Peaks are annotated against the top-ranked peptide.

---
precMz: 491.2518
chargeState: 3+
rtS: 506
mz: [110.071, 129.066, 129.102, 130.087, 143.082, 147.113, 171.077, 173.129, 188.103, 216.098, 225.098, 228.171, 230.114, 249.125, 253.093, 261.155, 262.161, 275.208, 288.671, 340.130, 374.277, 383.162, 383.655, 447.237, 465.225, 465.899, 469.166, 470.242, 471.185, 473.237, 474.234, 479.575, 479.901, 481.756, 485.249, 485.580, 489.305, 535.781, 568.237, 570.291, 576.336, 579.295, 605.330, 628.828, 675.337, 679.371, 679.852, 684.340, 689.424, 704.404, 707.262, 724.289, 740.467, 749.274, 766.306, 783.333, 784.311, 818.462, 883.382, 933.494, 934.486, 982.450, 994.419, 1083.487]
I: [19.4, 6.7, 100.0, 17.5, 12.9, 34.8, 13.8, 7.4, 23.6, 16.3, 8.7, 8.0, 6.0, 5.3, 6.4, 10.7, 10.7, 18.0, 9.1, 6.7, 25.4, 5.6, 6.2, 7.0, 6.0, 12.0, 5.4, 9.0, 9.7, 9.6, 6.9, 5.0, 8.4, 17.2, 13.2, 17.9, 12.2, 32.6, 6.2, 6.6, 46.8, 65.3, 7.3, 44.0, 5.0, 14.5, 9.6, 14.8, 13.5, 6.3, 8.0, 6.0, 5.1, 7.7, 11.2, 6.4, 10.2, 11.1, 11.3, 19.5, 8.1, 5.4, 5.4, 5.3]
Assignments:
147.113  y1 +K
275.208  y2 +K
374.277  y3 +V
489.305  y4 +D
576.336  y5 +S
288.671  y5(2+)
689.424  y6 +I
818.462  y7 +E
933.494  y8 +D
535.781  y9(2+) +H
579.295  y10(2+) +S
628.828  y11(2+) +V
216.098  b2 +NT
783.333  b7
129.102  y1-H2O
130.087  y1-NH3
570.291  y10-H2O(2+)
766.306  b7-NH3
383.162  b7-H2O(2+)
383.655  b7-NH3(2+)
188.103  a2
485.249  precursor-H2O(3+)
485.580  precursor-NH3(3+)
225.098  int. SH
228.171  int. VK
253.093  int. HD
469.166  int. SHDE
110.071  Imm-H
Peptide: NTVSHDEISDVKK, probability 99%
Modifications: none
Chemical formula: C61H102N18O24
Calculated mass: 1470.7314 Da
Intensity explained: 66%
Bonds covered: 11 of 12
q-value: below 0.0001
Source protein: Probable minor pilin MMP0601 (MMP0601, Q6LZM3)
Residues: 35-47
Taxon: Methanococcus maripaludis
Order not shown by the fragments: N1-T2

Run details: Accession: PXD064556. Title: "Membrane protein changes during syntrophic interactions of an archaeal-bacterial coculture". Species listed for the study: Nitratidesulfovibrio vulgaris str. Hildenborough and Methanococcus maripaludis S2. Sample details: treatment: monoculture; material: whole cells; medium: CCMA medium, anaerobic, 37 °C; time: stationary phase. The peptides result from digestion with trypsin. Fragmentation was carried out by HCD, with Orbitrap Exploris 480 as the instrument.